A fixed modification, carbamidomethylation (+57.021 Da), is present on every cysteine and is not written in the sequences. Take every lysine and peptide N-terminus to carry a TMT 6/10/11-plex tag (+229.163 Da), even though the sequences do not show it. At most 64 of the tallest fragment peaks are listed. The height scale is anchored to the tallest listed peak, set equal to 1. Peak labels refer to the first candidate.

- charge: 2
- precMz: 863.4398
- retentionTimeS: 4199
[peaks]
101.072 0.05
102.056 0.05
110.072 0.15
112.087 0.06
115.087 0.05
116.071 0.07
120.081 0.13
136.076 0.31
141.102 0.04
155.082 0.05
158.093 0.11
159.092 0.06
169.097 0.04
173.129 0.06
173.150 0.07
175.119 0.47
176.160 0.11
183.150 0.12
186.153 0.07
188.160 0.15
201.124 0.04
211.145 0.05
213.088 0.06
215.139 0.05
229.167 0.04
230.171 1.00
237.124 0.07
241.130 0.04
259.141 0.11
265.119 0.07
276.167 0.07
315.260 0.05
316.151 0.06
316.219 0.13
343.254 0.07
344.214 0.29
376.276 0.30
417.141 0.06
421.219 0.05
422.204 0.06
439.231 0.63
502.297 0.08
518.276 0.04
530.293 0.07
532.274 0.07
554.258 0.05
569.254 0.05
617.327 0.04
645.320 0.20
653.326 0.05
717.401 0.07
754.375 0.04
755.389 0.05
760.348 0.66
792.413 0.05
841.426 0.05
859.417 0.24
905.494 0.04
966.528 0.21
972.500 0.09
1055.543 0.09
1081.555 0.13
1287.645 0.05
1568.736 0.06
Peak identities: 230.171 whole tag, 760.348 b4, 439.231 y3, 175.119 y1, 136.076 Y immonium, 344.214 b1, 859.417 b5, 966.528 y8, 645.320 b3, 316.219 a1, 1081.555 y9, 158.093 y1-NH3, 259.141 y2-NH3, 972.500 b6, 1055.543 b7-H2O, 502.297 a2, 532.274 y9-H2O^2, 237.124 internal-YT-CO, 265.119 internal-YT, 530.293 b2, 276.167 y2, 316.151 internal-TVD, 173.129 internal-TV-CO, 159.092 W immonium, 417.141 internal-WDD, 112.087 R-NH3 immonium, 422.204 y3-NH3, 421.219 y3-H2O, 215.139 internal-LT, 1287.645 b9, 653.326 y5, 554.258 y4, 754.375 y6, 201.124 internal-TV, 617.327 a3
Proposed peptides:
#1 NWDDVLTVDYTR, probability 0.99
Mods: only the fixed ones; Chemical formula: C74[13C]4H117N18[15N]O25; Error: +4.5 ppm; Backbone bonds with an ion: 11 of 11; Protein: Protein flightless-1 homolog (Flii, Q9JJ28); Residues: 837-848; Protein's organism: Mus musculus; Stretches of unproven order: none

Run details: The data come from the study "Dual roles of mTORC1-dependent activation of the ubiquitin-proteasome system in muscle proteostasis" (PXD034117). Biological source: Mus musculus. Sample details: material: skeletal muscle. Proteins were subjected to digestion with trypsin. Analysis was carried out on Q Exactive HF.